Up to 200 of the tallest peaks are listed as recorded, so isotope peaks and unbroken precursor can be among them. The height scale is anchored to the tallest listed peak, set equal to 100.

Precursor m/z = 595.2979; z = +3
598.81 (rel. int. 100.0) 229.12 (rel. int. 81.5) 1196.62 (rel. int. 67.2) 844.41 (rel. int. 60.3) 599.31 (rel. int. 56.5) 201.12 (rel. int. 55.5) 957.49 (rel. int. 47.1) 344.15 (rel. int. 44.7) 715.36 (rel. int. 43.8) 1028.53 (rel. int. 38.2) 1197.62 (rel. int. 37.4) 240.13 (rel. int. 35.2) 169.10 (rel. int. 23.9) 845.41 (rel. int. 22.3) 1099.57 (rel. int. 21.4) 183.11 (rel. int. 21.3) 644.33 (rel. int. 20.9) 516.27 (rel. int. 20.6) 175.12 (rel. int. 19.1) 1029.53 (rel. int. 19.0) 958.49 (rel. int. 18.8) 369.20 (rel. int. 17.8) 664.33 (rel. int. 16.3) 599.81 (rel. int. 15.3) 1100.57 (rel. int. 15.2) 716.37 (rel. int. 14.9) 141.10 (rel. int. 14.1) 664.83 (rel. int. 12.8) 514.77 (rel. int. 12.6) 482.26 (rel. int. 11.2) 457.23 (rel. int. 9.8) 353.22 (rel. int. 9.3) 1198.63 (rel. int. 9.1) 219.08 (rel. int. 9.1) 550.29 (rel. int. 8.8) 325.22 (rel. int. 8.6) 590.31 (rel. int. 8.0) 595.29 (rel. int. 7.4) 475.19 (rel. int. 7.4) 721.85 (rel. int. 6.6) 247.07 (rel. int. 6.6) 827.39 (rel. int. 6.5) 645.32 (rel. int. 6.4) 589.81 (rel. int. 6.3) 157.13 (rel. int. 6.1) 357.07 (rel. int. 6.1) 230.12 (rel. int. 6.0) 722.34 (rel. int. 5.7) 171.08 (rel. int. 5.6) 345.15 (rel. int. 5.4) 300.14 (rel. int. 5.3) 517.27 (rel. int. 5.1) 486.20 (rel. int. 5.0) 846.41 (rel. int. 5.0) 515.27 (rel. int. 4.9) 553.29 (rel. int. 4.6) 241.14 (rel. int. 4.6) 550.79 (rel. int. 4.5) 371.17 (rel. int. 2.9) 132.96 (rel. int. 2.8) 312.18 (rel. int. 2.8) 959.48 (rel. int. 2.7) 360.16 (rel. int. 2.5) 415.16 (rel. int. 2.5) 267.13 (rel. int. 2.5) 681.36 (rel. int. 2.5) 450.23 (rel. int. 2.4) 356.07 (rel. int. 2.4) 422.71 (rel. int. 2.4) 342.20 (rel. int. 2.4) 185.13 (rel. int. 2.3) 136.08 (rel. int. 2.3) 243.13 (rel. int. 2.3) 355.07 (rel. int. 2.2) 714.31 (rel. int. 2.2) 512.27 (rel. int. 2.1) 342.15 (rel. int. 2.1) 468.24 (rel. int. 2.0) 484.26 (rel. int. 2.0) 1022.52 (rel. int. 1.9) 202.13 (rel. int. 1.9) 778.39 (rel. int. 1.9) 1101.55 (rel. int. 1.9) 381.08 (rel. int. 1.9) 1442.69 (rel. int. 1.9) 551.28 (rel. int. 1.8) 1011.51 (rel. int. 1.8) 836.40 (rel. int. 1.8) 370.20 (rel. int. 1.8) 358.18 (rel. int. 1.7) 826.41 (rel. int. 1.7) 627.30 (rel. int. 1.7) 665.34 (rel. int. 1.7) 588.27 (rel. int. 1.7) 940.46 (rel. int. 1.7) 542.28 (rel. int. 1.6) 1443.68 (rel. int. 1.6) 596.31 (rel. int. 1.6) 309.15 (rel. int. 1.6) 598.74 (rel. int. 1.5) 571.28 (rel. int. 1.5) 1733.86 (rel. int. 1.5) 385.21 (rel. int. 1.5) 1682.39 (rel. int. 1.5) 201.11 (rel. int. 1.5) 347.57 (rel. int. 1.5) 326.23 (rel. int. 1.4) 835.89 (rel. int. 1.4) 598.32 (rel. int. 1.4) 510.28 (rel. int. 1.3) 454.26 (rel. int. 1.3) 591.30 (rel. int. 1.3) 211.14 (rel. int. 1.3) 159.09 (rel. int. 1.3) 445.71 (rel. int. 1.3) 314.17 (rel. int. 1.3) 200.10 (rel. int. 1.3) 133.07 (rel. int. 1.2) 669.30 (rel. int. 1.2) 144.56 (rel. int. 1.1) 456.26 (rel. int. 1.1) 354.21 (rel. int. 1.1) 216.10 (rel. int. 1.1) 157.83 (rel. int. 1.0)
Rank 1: IDIDMPAALEAQFGHR - almost certain
Elemental formula: C78H122N22O24S
Monoisotopic mass: 1782.8723 Da
Intensity explained: 90%
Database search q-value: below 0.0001
Protein match: MOSC domain containing protein (Pden_0878, A1B0E5)
Location: 215-230
Species: Paracoccus denitrificans
Stretches of unproven order: none
Assignments: y1+ (175.12), y2+ (312.18), y3+ (369.20), y4+ (516.27), y5+ (644.33), y6+ (715.36), y6++ (358.18), y7+ (844.41), y7++ (422.71), y8+ (957.49), y9+ (1028.53), y9++ (514.77), y10+ (1099.57), y10++ (550.29), y11+ (1196.62), y11++ (598.81), y12++ (664.33), y13+ (1442.69), y13++ (721.85), y14++ (778.39), y15++ (835.89), b2+ (229.12), b3+ (342.20), b4+ (457.23), b5+ (588.27), b8+ (827.39), y5-NH3+ (627.30), y7-H2O+ (826.41), y8-NH3+ (940.46), y9-NH3+ (1011.51), y11-H2O++ (589.81), y11-NH3++ (590.31), a2+ (201.12), int. PA-CO (141.10), int. AL-CO (157.13), int. PA (169.10), int. AL (185.13), int. AQ (200.10), int. DM-CO (219.08), int. PAA (240.13), int. LE (243.13), int. DM (247.07), int. MPA (300.14), int. ALE (314.17), int. DID (344.15), int. PAAL (353.22), int. IDM (360.16), int. MPAA (371.17), int. AALE (385.21), int. DMPA (415.16), int. DIDM (475.19), int. PAALE (482.26), int. PAALEA (553.29), a2+ isotope (202.13), b2+ isotope (230.12), int. PAA isotope (241.14), int. DID isotope (345.15), y3+ isotope (370.20), y9++ isotope (515.27), y4+ isotope (517.27), y10++ isotope (550.79), y11++ isotope (599.31), y11++ 2nd isotope (599.81), y12++ isotope (664.83), y6+ isotope (716.37), y13++ isotope (722.34), y15++ isotope (836.40), y7+ isotope (845.41), y7+ 2nd isotope (846.41), y8+ isotope (958.49), y9+ isotope (1029.53), y10+ isotope (1100.57), y11+ isotope (1197.62), y11+ 2nd isotope (1198.63)

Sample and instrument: Material from Paracoccus denitrificans SD1 was analysed. Conditions of this sample: material: cells. Digestion was done with trypsin. MS2 spectra: HCD, acquired on Orbitrap Exploris 480.